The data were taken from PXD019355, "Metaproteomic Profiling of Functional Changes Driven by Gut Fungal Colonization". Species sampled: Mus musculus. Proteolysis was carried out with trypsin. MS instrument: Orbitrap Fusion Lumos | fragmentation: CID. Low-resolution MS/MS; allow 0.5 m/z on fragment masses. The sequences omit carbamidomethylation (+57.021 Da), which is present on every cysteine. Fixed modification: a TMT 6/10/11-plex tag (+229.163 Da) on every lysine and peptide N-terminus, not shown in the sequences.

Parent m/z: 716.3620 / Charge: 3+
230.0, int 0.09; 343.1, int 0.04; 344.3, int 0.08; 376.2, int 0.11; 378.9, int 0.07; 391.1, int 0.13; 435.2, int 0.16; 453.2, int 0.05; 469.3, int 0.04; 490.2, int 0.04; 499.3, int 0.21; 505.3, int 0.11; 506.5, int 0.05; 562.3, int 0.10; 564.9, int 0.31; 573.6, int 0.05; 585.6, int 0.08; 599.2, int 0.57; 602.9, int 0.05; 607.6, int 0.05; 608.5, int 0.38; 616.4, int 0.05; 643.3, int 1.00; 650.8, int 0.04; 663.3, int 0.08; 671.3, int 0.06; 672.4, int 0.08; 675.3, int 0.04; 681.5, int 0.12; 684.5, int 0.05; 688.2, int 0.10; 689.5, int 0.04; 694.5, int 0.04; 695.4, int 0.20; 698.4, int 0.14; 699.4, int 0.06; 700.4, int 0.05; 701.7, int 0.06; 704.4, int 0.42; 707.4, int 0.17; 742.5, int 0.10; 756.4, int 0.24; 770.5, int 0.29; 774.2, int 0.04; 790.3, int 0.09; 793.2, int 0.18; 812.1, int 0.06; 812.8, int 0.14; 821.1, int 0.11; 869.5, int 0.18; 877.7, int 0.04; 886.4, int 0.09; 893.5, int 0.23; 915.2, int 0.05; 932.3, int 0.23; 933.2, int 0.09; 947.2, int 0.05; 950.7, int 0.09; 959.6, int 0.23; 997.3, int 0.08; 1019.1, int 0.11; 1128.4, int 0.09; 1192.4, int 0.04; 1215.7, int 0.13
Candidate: QNGNLLQMSPQVTYNPN
Chance of being right: 99%
Alternative assignments: n/a
PTMs: only the fixed ones; Monoisotopic mass: 2146.0680 Da; Precursor mass error: -1.8 ppm; Share of listed intensity explained: 55%; Protein: Sucrase-isomaltase, intestinal (Mgam, A0A571BF69); Protein's organism: Mus musculus; Observed mass: 2146.064 Da; Specificity: one end was not made by the enzyme; Order taken from the database: Q1-N4, P10-Q11, P16-N17
What each peak is: y(2) (230.0); y(3) (344.3); y(4)-NH3 (490.2); b(7)++ (499.3); b(8)++ (564.9); b(9)-H2O++ (599.2); b(9)++ or y(5) (608.5); b(4) (643.3); y(6) (707.4); b(5) (756.4); b(12)++ (770.5); b(13)-H2O++ (812.1); b(13)++ (821.1); b(6) (869.5); b(14)-H2O++ (893.5); y(8) (932.3); y(8) isotope (933.2); b(15)-H2O++ (950.7); b(15)++ (959.6); b(9) (1215.7)